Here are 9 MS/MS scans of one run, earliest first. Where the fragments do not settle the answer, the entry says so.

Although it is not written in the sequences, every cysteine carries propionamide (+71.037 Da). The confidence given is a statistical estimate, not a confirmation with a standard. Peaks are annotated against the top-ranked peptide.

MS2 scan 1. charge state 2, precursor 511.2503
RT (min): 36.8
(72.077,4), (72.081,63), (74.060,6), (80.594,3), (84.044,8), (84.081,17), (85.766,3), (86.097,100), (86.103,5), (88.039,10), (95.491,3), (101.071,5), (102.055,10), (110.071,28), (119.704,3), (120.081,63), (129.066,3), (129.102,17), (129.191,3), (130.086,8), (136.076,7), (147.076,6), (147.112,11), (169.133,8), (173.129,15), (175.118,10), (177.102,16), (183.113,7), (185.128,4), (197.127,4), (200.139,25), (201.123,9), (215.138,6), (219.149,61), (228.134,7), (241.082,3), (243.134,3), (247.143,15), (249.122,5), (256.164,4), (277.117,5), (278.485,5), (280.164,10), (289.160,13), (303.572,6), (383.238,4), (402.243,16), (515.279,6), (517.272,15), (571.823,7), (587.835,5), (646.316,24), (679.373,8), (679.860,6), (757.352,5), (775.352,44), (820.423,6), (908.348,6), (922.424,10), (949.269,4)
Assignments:
  175.118 y1
  289.160 y3
  402.243 y4
  517.272 y5
  646.316 y6
  775.352 y7
  922.424 y8
  247.143 b2
  757.352 y7-18
  219.149 a2
  228.134 int IGG
  249.122 int FE-28
  277.117 int FE
  72.081 V immonium
  84.044 E-18 immonium
  86.097 L/I immonium
  88.039 D immonium
  102.055 E immonium
  120.081 F immonium
Shortlist:
1) VFEEDIGGR [near certain]
Molecular formula: C44H68N12O16; From protein: Glycerol-3-phosphate dehydrogenase [NAD(+)], cytoplasmic (GPD1, Q5EA88)

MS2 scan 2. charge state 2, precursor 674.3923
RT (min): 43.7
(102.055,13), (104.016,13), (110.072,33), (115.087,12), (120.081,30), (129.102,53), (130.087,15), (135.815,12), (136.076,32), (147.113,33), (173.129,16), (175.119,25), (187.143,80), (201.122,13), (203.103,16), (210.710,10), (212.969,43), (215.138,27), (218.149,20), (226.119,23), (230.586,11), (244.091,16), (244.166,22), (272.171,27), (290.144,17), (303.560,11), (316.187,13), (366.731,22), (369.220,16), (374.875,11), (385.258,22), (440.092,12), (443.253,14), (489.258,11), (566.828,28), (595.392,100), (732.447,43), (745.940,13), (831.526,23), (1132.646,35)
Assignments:
  175.119 y1
  385.258 y3
  595.392 y5
  732.447 y6
  366.731 y6^2
  831.526 y7
  1132.646 y10
  566.828 y10^2
  215.138 b2
  316.187 b3
  369.220 b4-18
  187.143 a2
  102.055 E immonium
  110.072 H immonium
Shortlist:
1) TITAEVHPIPLR with an M+1 precursor [near certain]
Molecular formula: C61H103N17O17; From protein: Harmonin (USH1C, Q3MHQ0)

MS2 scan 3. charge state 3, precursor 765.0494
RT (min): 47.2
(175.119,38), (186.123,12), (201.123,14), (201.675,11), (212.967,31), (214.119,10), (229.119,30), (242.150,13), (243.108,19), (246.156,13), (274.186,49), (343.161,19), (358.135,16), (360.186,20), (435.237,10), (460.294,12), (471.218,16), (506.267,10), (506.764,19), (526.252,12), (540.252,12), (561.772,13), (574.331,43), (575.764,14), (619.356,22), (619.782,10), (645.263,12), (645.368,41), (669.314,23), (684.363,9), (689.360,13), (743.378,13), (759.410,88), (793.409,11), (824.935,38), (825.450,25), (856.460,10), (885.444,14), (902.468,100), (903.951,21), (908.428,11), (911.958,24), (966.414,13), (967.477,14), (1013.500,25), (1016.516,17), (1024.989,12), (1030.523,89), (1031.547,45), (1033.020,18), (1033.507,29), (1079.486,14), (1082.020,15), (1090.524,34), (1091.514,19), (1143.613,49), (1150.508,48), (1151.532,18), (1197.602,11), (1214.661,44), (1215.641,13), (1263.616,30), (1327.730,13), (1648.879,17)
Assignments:
  175.119 y1
  246.156 y2
  460.294 y4
  574.331 y5
  645.368 y6
  759.410 y7
  902.468 y8
  1030.523 y9
  1143.613 y10
  1214.661 y11
  1327.730 y12
  1648.879 y15
  824.935 y15^2
  911.958 y16^2
  1033.020 y18^2
  1090.524 y19^2
  229.119 b2
  343.161 b3
  471.218 b4
  645.263 b5
  966.414 b8
  1079.486 b9
  540.252 b9^2
  575.764 b10^2
  1263.616 b11
  885.444 y8-17
  1013.500 y9-17
  506.764 y9-18^2
  967.477 y17-17^2
  1082.020 y19-17^2
  908.428 b16-18^2
  201.123 a2
  242.150 int IQ
  243.108 int NQ
  358.135 int DNQ
  435.237 int PSHL
  619.356 int PSHLAI
Shortlist:
1) IDNQCPSHLAIQE[Methyl]NANTLAR [very likely]
Molecular formula: C95H157N31O33S; From protein: Fructose-bisphosphate aldolase B (ALDOB, Q3T0S5)

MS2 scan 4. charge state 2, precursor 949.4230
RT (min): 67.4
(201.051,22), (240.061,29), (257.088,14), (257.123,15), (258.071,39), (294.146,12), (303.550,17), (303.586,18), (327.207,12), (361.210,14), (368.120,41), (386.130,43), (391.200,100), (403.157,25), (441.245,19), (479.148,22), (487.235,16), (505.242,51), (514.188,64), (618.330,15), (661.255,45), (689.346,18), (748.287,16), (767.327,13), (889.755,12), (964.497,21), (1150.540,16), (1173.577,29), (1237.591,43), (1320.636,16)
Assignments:
  294.146 y2
  391.200 y3
  505.242 y4
  618.330 y5
  964.497 y8
  1150.540 y10
  1237.591 y11
  201.051 b2
  258.071 b3
  386.130 b4
  514.188 b5
  661.255 b6
  748.287 b7
  441.245 y4-64
  487.235 y4-18
  240.061 b3-18
  368.120 b4-18
  257.123 int QQ
Shortlist:
1) [Formyl]-DGGQQFSGEFQALNPM[Oxidation]K [very likely]
Molecular formula: C81H120N22O29S; From protein: Maleylacetoacetate isomerase (GSTZ1, A0AAA9TXU3)

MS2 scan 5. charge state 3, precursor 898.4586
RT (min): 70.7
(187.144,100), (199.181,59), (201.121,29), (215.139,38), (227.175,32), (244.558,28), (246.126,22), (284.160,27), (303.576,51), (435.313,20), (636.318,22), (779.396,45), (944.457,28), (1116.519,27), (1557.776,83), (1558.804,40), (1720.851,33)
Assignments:
  284.160 y4^2
  1557.776 y13
  779.396 y13^2
  1720.851 y14
  215.139 b2
  187.144 a2
  201.121 int IS
Shortlist:
1) TISLGGDQTVYPVFVNEAAYYEKK with an M+1 precursor [toss-up]

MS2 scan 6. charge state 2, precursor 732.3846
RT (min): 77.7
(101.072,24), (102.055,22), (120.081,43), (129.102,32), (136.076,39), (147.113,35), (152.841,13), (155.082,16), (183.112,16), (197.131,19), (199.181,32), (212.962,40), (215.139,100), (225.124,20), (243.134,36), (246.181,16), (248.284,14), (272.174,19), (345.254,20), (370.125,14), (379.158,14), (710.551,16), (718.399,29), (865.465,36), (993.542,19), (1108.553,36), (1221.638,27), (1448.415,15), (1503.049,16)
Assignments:
  147.113 y1
  246.181 y2
  345.254 y3
  718.399 y6
  865.465 y7
  1108.553 y9
  1221.638 y10
  243.134 b2
  129.102 y1-18
  225.124 b2-18
  102.055 a1
  215.139 a2
  101.072 Q immonium
  120.081 F immonium
Shortlist:
1) EILDQFTE[Methyl]EVVK [toss-up]
2) EILDQFTEE[Methyl]VVK [toss-up]
From protein: 4-trimethylaminobutyraldehyde dehydrogenase (ALDH9A1, Q2KJH9)

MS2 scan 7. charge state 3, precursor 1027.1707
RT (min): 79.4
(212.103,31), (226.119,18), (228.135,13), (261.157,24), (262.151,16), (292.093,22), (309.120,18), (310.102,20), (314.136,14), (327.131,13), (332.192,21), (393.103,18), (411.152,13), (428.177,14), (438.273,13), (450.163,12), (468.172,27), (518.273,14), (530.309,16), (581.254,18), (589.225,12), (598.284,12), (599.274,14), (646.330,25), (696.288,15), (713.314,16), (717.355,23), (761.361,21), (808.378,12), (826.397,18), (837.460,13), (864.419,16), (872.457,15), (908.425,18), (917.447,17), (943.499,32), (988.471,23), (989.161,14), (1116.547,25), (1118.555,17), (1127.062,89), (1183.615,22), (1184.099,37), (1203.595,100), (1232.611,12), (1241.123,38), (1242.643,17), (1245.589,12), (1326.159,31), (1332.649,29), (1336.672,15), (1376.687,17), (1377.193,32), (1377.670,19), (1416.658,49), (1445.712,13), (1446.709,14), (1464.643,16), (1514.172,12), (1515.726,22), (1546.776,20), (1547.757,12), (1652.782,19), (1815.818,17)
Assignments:
  261.157 y2
  332.192 y3
  518.273 y4
  646.330 y5
  761.361 y6
  917.447 y8
  988.471 y9
  1116.547 y11
  1245.589 y12
  1416.658 y14
  1515.726 y15
  1652.782 y16
  1815.818 y17
  908.425 y17^2
  1127.062 y21^2
  1183.615 y22^2
  1241.123 y23^2
  1326.159 y25^2
  1376.687 y26^2
  212.103 b2
  327.131 b3
  428.177 b4
  598.284 b6
  713.314 b7
  826.397 b8
  1118.555 y21-17^2
  1232.611 y23-17^2
  309.120 b3-18
  310.102 b3-17
  411.152 b4-17
  468.172 b5-17
  581.254 b6-17
  696.288 b7-17
  808.378 b8-18
  1546.776 b14-17
  226.119 int PQ
  228.135 int AGV
  314.136 int PDT
  438.273 int PQLV
  1377.193 y26^2 13C
Shortlist:
1) NPDTGLDLPQLVYHVGNEGAAGVDQWANK with an M+1 precursor [near certain]
Molecular formula: C135H204N38O45; From protein: Inositol polyphosphate 1-phosphatase (INPP1, P21327)

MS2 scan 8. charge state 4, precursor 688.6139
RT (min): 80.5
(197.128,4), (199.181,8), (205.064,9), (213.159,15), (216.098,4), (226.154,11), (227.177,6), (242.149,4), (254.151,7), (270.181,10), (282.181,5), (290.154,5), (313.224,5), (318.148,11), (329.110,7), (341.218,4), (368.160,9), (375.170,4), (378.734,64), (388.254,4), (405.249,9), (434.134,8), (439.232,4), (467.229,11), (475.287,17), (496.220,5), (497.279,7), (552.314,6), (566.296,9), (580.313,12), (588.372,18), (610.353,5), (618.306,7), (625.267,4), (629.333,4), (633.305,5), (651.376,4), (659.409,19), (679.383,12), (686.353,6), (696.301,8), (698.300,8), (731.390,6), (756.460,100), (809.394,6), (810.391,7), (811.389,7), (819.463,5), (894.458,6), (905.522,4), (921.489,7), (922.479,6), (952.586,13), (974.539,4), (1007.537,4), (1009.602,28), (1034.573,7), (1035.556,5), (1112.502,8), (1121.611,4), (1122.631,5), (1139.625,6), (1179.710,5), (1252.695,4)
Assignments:
  388.254 y4
  475.287 y5
  588.372 y6
  659.409 y7
  756.460 y8
  378.734 y8^2
  952.586 y10
  1009.602 y11
  1179.710 y13
  819.463 y17^2
  213.159 b2
  270.181 b3
  580.313 b5
  679.383 b6
  1112.502 b10
  313.224 y3-18
  552.314 a5
  197.128 int PV
  205.064 int M[Oxidation]G
  216.098 int SGA
  242.149 int GAL
  254.151 int GPV
  282.181 int PAI
  318.148 int IM[Oxidation]G
  368.160 int GYF
  375.170 int M[Oxidation]GIG
  434.134 int SGCD
  467.229 int VGYF
  629.333 int PTIM[Oxidation]GI
Shortlist:
1) IVGYFVSGCDPTIM[Oxidation]GIGPVPAISGALK with an M+2 precursor [very likely]
Molecular formula: C125H201N29O36S2; From protein: 3-ketoacyl-CoA thiolase, mitochondrial (ACAA2, Q3T0R7)

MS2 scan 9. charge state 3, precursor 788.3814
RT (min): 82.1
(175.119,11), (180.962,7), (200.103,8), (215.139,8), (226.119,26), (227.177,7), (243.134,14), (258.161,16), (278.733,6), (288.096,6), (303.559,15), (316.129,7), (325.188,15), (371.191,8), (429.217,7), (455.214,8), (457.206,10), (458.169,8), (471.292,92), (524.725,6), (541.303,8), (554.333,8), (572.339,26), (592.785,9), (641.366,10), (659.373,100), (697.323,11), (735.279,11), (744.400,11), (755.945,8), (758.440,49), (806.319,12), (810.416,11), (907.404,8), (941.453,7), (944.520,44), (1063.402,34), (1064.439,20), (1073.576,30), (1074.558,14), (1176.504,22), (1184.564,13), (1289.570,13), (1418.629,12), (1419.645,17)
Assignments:
  471.292 y4
  572.339 y5
  659.373 y6
  758.440 y7
  944.520 y8
  735.279 b7
  806.319 b8
  1176.504 b11
  1418.629 b13
  554.333 y5-18
  641.366 y6-18
  200.103 int QA
  215.139 int EL-28
  226.119 int PQ
  227.177 int LL
  243.134 int EL
  316.129 int EW
  325.188 int PQV
  371.191 int QEL
  457.206 int EQAQ
  1419.645 b13 13C
Shortlist:
1) AGMSMEQAQELLEWVSTPQVK with an M+1 precursor [near certain]
Molecular formula: C102H164N26O34S2; From protein: Glutathione S-transferase kappa (GSTK1, A0AAA9TW47)

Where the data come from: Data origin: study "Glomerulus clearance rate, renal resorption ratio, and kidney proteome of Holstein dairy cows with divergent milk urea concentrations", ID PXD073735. The sample under study is from Bos taurus. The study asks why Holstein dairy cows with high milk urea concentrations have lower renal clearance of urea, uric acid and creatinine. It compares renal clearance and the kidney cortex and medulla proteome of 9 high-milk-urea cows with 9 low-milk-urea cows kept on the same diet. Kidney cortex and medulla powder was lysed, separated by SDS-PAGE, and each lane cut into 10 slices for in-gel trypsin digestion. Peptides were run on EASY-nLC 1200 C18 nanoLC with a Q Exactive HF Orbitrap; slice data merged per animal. Recorded for this sample: strain: German Holstein; material: kidney cortex and medulla; medium: total mixed ration, 15% crude protein. Proteolysis was carried out with trypsin. Acquisition was done on Q Exactive HF.